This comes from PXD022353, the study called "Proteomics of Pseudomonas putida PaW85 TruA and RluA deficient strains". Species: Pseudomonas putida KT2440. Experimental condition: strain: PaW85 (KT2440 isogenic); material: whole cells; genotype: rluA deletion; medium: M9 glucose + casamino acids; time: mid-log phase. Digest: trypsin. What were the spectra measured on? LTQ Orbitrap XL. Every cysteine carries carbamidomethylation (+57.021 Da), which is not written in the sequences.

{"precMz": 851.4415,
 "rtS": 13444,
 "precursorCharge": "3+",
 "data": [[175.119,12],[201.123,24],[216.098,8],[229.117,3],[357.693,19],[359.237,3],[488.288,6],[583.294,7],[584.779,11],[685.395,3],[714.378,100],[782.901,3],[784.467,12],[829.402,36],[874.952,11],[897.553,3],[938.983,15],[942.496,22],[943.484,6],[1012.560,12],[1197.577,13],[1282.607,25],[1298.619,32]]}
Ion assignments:
| m/z | ion |
|---|---|
| 175.119 | y1 |
| 359.237 | y3 |
| 488.288 | y4 |
| 714.378 | y6 |
| 357.693 | y6^2 |
| 829.402 | y7 |
| 942.496 | y8 |
| 1197.577 | y11 |
| 1298.619 | y12 |
| 216.098 | b2 |
| 685.395 | b6 |
| 784.467 | b7 |
| 897.553 | b8 |
| 1012.560 | b9 |
| 201.123 | internal LD-CO |
| 229.117 | internal LD |
Sequences that fit:
1. TNLDKLVIDLETN(-nh3)GTLDPEEAIR (0.70)